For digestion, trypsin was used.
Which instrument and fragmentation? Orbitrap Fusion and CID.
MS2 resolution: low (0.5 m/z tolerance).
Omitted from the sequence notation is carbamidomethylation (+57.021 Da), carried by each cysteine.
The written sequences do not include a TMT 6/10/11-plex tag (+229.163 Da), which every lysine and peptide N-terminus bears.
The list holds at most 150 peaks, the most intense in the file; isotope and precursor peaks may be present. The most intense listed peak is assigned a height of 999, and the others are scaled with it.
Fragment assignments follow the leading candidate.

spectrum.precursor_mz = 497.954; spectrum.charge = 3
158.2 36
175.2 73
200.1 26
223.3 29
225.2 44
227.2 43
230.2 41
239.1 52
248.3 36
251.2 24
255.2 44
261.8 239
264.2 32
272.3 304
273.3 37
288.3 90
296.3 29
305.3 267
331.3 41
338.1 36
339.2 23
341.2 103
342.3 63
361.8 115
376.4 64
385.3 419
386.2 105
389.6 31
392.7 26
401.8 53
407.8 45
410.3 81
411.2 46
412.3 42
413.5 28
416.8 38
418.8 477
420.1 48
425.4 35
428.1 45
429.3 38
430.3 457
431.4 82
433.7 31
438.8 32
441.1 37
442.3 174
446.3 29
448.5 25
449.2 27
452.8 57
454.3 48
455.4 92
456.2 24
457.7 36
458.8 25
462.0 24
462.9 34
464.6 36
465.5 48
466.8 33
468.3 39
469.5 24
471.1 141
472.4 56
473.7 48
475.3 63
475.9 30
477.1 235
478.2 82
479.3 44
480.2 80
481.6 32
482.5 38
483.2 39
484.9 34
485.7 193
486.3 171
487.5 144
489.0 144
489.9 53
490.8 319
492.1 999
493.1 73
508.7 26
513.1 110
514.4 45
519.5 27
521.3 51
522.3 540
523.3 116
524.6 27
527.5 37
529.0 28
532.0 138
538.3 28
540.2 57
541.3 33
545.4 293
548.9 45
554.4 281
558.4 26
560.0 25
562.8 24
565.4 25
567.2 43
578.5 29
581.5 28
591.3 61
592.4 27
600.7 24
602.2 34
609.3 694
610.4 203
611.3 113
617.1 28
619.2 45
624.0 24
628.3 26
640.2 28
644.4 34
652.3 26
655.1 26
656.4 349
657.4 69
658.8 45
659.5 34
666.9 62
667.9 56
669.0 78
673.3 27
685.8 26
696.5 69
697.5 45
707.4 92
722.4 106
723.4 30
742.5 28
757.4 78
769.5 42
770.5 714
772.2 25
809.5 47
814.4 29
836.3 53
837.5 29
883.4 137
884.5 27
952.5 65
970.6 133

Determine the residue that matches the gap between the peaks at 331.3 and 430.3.
The difference is 99.0, which corresponds to valine (V), residue mass 99.1.

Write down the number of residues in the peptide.
Residue count: 11.

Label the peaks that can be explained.
y1 at 175.2 | y4^2+ at 261.8 | y2 at 272.3 | y5^2+ at 305.3 | b1 at 331.3 | y6^2+ at 361.8 | y3 at 385.3 | y3 isotope at 386.2 | y7^2+ at 418.8 | b2 at 430.3 | b2 isotope at 431.4 | b6^2+ at 442.3 | b7^2+ at 485.7 | parent-H2O^3+ at 492.1 | y4 at 522.3 | y4 isotope at 523.3 | y9^2+ at 532.0 | b8-H2O^2+ at 545.4 | b8^2+ at 554.4 | y5 at 609.3 | y5 isotope at 610.4 | b4 at 656.4 | b4 isotope at 657.4 | y6 at 722.4 | y6 isotope at 723.4 | b5 at 770.5 | b6 at 883.4 | b6 isotope at 884.5 | b7 at 970.6

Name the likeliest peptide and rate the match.
TVPENLSHIPR
Match probability: 0.99

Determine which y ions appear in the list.
y1, y2, y3, y4, y5, y6, y7 and y9.